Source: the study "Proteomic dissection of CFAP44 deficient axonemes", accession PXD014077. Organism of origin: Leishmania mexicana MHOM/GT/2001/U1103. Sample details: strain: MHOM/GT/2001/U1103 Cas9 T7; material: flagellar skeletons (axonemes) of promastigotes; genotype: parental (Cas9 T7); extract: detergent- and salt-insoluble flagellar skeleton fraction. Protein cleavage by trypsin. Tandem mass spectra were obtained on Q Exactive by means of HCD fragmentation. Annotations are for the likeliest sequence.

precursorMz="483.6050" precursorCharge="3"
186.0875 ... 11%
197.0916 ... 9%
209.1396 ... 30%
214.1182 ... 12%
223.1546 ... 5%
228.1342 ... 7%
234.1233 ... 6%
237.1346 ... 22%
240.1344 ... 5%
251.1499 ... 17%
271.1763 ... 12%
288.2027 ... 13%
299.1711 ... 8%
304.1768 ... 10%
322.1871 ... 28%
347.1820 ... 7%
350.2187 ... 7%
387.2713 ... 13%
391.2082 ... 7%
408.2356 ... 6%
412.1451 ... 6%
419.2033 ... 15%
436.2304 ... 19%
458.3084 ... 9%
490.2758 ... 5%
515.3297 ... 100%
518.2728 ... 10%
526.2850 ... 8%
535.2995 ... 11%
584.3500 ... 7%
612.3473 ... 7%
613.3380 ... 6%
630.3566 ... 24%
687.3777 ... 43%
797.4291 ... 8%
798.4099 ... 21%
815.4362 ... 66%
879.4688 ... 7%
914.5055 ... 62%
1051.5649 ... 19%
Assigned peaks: y2 +LR at 288.2027; y3 +V at 387.2713; y4 +A at 458.3084; y5 +G at 515.3297; y6 +N[+0.9840] at 630.3566; y7 +G at 687.3777; y8 +Q at 815.4362; y9 +V at 914.5055; y10 +H at 1051.5649; y10++ at 526.2850; b2 +VN at 214.1182; b5 +ALH at 535.2995; y2-NH3 at 271.1763; y8-NH3 at 798.4099; b2-NH3 at 197.0916; b5-NH3 at 518.2728; int. NA at 186.0875; int. HV-CO at 209.1396; int. LH-CO at 223.1546; int. VQ at 228.1342; int. HV at 237.1346; int. LH at 251.1499; int. NAL at 299.1711; int. ALH at 322.1871; int. LHV at 350.2187; int. NALH at 436.2304
Putative peptide: VNALHVQGN[+0.9840]GAVLR 99%
Mods: deamidation on N9
Monoisotopic mass: 1447.7896 Da
Protein: Right handed beta helix domain-containing protein (LMXM_08_29_2710, E9ALF3)
Protein positions: 157-170
Order not shown by the fragments: V1-N2, A3-L4, L13-R14